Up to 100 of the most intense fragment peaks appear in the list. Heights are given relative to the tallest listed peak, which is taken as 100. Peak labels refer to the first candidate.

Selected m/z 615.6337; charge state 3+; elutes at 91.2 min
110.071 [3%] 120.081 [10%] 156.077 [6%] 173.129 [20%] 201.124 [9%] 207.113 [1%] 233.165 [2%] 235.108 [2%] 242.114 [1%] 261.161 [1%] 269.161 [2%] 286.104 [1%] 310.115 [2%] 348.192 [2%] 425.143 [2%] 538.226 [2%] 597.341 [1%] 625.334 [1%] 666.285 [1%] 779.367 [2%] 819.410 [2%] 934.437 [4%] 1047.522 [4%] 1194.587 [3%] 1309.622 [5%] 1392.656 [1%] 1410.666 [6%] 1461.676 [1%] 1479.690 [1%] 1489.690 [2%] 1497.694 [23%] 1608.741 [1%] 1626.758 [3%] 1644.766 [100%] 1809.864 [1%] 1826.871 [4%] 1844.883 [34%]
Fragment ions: 156.077 y_1; 269.161 y_2; 625.334 y_5; 819.410 y_7; 934.437 y_8; 1047.522 y_9; 1194.587 y_10; 1309.622 y_11; 1410.666 y_12; 1497.694 y_13; 1644.766 y_14; 201.124 b_2; 348.192 b_3; 1392.656 y_12-H2O; 1479.690 y_13-H2O; 1626.758 y_14-H2O; 173.129 a_2; 1844.883 prec; 207.113 internal FS-CO; 233.165 internal LF-CO; 235.108 internal FS; 261.161 internal LF; 310.115 internal DGH; 425.143 internal DGHD; 110.071 imm(H); 120.081 imm(F)
Ranking:
1. SLFSTDFLDGHDLQLH (very high, 99%)
Modifications: none
Elemental formula: C83H121N21O27
Calculated mass: 1843.8741 Da
Error: +2.8 ppm
Share of listed intensity explained: 93%
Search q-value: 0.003
Neutral mass: 1843.879 Da
Stretches of unproven order: S1-L2, G10-H11, D12-Q14

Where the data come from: In terms of species, the sample is from Homo sapiens. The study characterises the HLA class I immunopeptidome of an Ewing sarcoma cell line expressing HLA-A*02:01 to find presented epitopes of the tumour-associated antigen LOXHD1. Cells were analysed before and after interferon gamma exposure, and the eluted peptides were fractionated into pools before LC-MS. Experimental condition: run type: fraction series; strain: SK-N-MC expressing HLA-A*02:01; material: cells; health: Ewing sarcoma; treatment: untreated; extract: HLA class I peptides (bb7.2 immunoprecipitation); fraction: 7. Take into account that no protease digestion was applied to these peptides. Analysis was carried out on Orbitrap Fusion.